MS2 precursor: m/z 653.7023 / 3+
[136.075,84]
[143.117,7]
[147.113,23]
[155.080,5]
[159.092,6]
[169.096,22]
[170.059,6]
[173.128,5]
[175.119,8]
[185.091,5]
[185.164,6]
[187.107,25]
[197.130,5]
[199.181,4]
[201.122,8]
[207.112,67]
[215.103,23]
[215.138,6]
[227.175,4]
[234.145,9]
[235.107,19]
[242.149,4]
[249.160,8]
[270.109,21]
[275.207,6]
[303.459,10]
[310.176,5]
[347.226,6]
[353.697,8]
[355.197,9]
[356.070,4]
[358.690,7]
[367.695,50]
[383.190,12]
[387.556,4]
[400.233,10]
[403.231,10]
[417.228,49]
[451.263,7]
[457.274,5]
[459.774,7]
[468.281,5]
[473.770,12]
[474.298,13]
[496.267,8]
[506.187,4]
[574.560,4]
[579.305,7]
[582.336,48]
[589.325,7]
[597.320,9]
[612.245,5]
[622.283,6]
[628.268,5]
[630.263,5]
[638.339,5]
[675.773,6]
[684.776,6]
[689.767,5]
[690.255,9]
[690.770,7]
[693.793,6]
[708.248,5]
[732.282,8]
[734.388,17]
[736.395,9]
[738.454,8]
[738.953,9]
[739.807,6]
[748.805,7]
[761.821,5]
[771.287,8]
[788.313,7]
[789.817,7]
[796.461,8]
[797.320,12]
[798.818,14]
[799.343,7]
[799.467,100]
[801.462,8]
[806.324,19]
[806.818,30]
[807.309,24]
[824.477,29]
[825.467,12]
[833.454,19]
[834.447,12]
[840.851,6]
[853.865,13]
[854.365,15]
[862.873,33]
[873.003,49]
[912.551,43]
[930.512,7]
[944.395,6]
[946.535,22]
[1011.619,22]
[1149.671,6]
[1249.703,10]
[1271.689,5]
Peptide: VDPGDIITHVLPLDQAKK
Confidence: near certain
Formula: C88H147N23O27 | Calculated monoisotopic mass: 1958.0837 Da | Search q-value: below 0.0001 | Source protein: Probable NAD alcohol dehydrogenase (BATR1942_01965, A0ABN3Z5W8) | Position in protein: 342-359 | Order not shown by the fragments: G4-D5, I6-H9, P12-L13, Q15-A16
Matched peaks: 799.467 (y7+), 873.003 (y16++), 582.336 (y16+++), 912.551 (y8+), 824.477 (y15++), 187.107 (a2+), 147.113 (y1+), 215.103 (b2+), 1011.619 (y9+), 270.109 (int. DPG), 734.388 (b14-H2O++), 474.298 (y4+), 834.447 (b16-NH3++), 383.190 (int. PGDI), 400.233 (y7++), 597.320 (int. PGDIIT), 738.953 (y13++ iso1), 738.454 (y13++), 930.512 (y17++), 589.325 (y5+), 451.263 (int. ITHV), 275.207 (y2+), 457.274 (y4-NH3+)

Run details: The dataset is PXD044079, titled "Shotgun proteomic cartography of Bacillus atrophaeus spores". The material is from Bacillus atrophaeus ATCC 9372. Experimental condition: strain: ATCC 9372; material: spores; extract: SDS-PAGE single band, trypsin digest. Enzymatic digestion was performed using trypsin. Which instrument? Q Exactive HF.